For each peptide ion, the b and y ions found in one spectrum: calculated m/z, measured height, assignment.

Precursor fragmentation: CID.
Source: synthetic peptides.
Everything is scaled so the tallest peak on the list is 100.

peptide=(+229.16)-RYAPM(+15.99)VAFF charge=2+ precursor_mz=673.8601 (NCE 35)
(313.155,10) "y2"
(359.216,1) "b4^2"
(386.271,4) "b1"
(432.734,10) "b5^2"
(482.268,14) "b6^2"
(483.260,5) "y4"
(517.786,66) "b7^2"
(549.335,2) "b2"
(591.321,100) "b8^2"
(620.372,16) "b3"
(727.348,5) "y6"
(864.460,4) "b5"
(963.528,5) "b6"
(1034.565,15) "b7"
(1181.634,2) "b8"

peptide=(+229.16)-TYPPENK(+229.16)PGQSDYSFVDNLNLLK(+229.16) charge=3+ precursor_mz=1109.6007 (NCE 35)
(331.218,8) "b1"
(376.276,15) "y1"
(489.360,12) "y2"
(494.281,34) "b2"
(591.334,2) "b3"
(602.444,13) "y3"
(644.869,23) "b7^2"
(693.395,2) "b8^2"
(716.487,18) "y4"
(721.906,5) "b9^2"
(777.940,1) "y11^2"
(785.935,14) "b10^2"
(817.429,14) "b5"
(829.571,15) "y5"
(878.970,3) "y13^2"
(886.965,100) "b12^2"
(931.472,5) "b6"
(942.999,3) "y14^2"
(943.614,68) "y6"
(968.496,15) "b13^2"
(1012.012,6) "b14^2"
(1020.036,12) "y16^2"
(1058.641,31) "y7"
(1085.547,14) "b15^2"
(1135.081,13) "b16^2"
(1157.709,14) "y8"
(1192.594,76) "b17^2"
(1198.665,9) "y17^2"
(1249.616,10) "b18^2"
(1255.686,7) "y18^2"
(1288.730,15) "b7"
(1304.778,11) "y9"
(1306.158,13) "b19^2"
(1320.208,3) "y19^2"
(1363.179,11) "b20^2"
(1368.734,10) "y20^2"
(1391.810,13) "y10"
(1417.260,86) "y21^2"
(1419.721,18) "b21^2"
(1442.804,2) "b9"
(1476.263,18) "b22^2"
(1498.792,14) "y22^2"
(1554.873,39) "y11"
(1570.863,2) "b10"
(1669.900,4) "y12"
(1756.932,4) "y13"
(1942.012,1) "y15"

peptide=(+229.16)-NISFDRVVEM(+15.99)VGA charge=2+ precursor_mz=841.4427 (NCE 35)
(344.213,11) "b1"
(393.180,1) "y4"
(438.734,4) "y8^2"
(457.297,10) "b2"
(481.766,5) "b6^2"
(531.301,4) "b7^2"
(544.329,5) "b3"
(569.782,3) "y10^2"
(580.835,7) "b8^2"
(613.298,5) "y11^2"
(645.356,54) "b9^2"
(669.840,4) "y12^2"
(691.398,9) "b4"
(718.874,76) "b10^2"
(720.360,10) "y7"
(768.408,68) "b11^2"
(796.919,100) "b12^2"
(806.425,70) "b5"
(876.461,30) "y8"
(962.526,2) "b6"
(991.488,3) "y9"
(1061.594,4) "b7"
(1138.556,4) "y10"
(1160.662,9) "b8"
(1225.588,11) "y11"
(1289.705,6) "b9"
(1338.672,3) "y12"
(1436.740,3) "b10"

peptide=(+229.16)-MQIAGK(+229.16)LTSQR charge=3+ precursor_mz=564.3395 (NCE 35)
(175.119,13) "y1"
(303.178,3) "y2"
(361.211,20) "b1"
(390.210,4) "y3"
(481.303,4) "y6^2"
(489.269,37) "b2"
(491.257,12) "y4"
(509.814,21) "y7^2"
(544.339,63) "b6^2"
(545.333,47) "y8^2"
(600.881,61) "b7^2"
(602.353,61) "b3"
(604.341,12) "y5"
(651.404,70) "b8^2"
(665.904,61) "y10^2"
(673.390,15) "b4"
(694.920,40) "b9^2"
(730.412,7) "b5"
(758.950,100) "b10^2"
(961.599,1) "y6"
(1018.621,4) "y7"
(1089.658,4) "y8"
(1202.742,1) "y9"

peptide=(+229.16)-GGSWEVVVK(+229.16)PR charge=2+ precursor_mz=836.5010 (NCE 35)
(272.172,9) "y2"
(287.192,7) "b1"
(344.213,7) "b2"
(431.245,20) "b3"
(463.821,1) "y6^2"
(617.324,19) "b4"
(621.382,2) "y8^2"
(629.430,27) "y3"
(664.898,1) "y9^2"
(693.409,5) "y10^2"
(700.919,100) "b9^2"
(728.498,36) "y4"
(746.367,85) "b5"
(749.445,15) "b10^2"
(845.435,35) "b6"
(926.635,64) "y6"
(944.504,47) "b7"
(1043.572,32) "b8"
(1055.677,30) "y7"
(1241.757,19) "y8"
(1328.789,8) "y9"
(1385.810,9) "y10"
(1400.830,15) "b9"
(1497.883,10) "b10"

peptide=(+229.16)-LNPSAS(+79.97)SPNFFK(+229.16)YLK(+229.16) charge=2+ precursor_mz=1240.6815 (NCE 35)
(376.276,17) "y1"
(457.297,57) "b2"
(489.360,12) "y2"
(554.350,5) "b3"
(641.382,16) "b4"
(652.423,29) "y3"
(712.419,34) "b5"
(757.960,10) "y8^2"
(801.476,10) "y9^2"
(879.417,4) "b6"
(884.976,6) "y10^2"
(914.974,18) "b12^2"
(920.494,5) "y11^2"
(964.010,84) "y12^2"
(966.450,7) "b7"
(996.505,5) "b13^2"
(1009.681,37) "y4"
(1012.537,36) "y13^2"
(1053.047,80) "b14^2"
(1063.502,6) "b8"
(1069.558,13) "y14^2"
(1156.749,32) "y5"
(1177.545,50) "b9"
(1303.818,13) "y6"
(1324.614,3) "b10"
(1417.861,13) "y7"
(1471.682,5) "b11"
(1514.914,83) "y8"
(1601.946,100) "y9"
(1768.944,10) "y10"
(1828.940,12) "b12"
(1839.981,3) "y11"
(1927.013,37) "y12"
(1992.003,5) "b13"

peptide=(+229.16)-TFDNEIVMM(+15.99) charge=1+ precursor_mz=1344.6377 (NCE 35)
(478.286,5) "b2"
(593.313,90) "b3"
(707.356,14) "b4"
(752.332,10) "y6"
(836.399,74) "b5"
(949.483,93) "b6"
(1048.551,100) "b7"
(1179.592,50) "b8"

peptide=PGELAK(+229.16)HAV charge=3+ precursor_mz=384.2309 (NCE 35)
(118.086,3) "y1"
(155.081,4) "b2"
(189.123,9) "y2"
(284.124,8) "b3"
(326.182,8) "y3"
(342.224,4) "y4^2"
(377.742,7) "y5^2"
(397.208,4) "b4"
(413.255,36) "b6^2"
(434.284,17) "y6^2"
(468.245,18) "b5"
(481.785,100) "b7^2"
(498.806,30) "y7^2"
(517.303,16) "b8^2"
(527.316,90) "y8^2"

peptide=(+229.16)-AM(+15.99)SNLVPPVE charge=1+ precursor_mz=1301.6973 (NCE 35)
(441.234,2) "y4"
(649.318,4) "b4"
(762.402,18) "b5"
(861.470,100) "b6"
(958.523,2) "b7"
(1154.644,8) "b9"

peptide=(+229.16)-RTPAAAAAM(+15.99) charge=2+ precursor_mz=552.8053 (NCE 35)
(166.053,2) "y1"
(237.090,1) "y2"
(399.245,1) "b6^2"
(434.764,6) "b7^2"
(470.282,14) "b8^2"
(521.239,100) "y6"
(797.483,1) "b6"
(868.520,2) "b7"
(939.557,3) "b8"

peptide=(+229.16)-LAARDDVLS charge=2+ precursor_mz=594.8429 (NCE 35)
(219.134,1) "y2"
(321.218,4) "b4^2"
(343.254,6) "b1"
(378.732,26) "b5^2"
(388.201,3) "y7^2"
(414.291,4) "b2"
(436.245,100) "b6^2"
(485.328,38) "b3"
(485.780,17) "b7^2"
(542.322,68) "b8^2"
(704.357,2) "y6"
(756.457,2) "b5"
(775.394,3) "y7"
(846.432,11) "y8"
(871.484,3) "b6"
(970.552,6) "b7"

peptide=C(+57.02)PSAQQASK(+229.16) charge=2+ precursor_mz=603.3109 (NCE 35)
(258.091,6) "b2"
(345.123,14) "b3"
(376.276,43) "y1"
(395.735,4) "y5^2"
(416.160,18) "b4"
(431.253,2) "y6^2"
(463.308,100) "y2"
(474.769,12) "y7^2"
(523.296,22) "y8^2"
(534.345,87) "y3"
(544.218,24) "b5"
(662.403,72) "y4"
(672.277,21) "b6"
(743.314,18) "b7"
(790.462,52) "y5"
(830.346,6) "b8"
(861.499,21) "y6"
(948.531,17) "y7"

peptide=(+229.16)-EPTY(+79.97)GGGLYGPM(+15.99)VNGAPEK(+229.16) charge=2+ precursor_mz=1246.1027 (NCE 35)
(359.213,4) "b1"
(376.276,11) "y1"
(505.318,2) "y2"
(557.313,1) "b3"
(602.371,71) "y3"
(673.408,9) "y4"
(730.430,22) "y5"
(760.903,2) "y12^2"
(800.343,11) "b4"
(817.924,2) "y14^2"
(844.473,29) "y6"
(846.435,4) "y15^2"
(857.364,4) "b5"
(914.386,10) "b6"
(943.541,12) "y7"
(967.950,6) "y16^2"
(971.407,17) "b7"
(1018.474,4) "y17^2"
(1067.000,28) "y18^2"
(1084.491,46) "b8"
(1090.576,7) "y8"
(1187.629,100) "y9"
(1247.555,2) "b9"
(1304.576,28) "b10"
(1401.629,3) "b11"
(1407.714,22) "y11"
(1520.798,6) "y12"
(1548.664,3) "b12"
(1577.819,3) "y13"
(1634.841,5) "y14"
(1647.733,11) "b13"
(1691.862,6) "y15"
(1761.776,10) "b14"
(1818.797,3) "b15"
(1889.834,29) "b16"
(1986.887,2) "b17"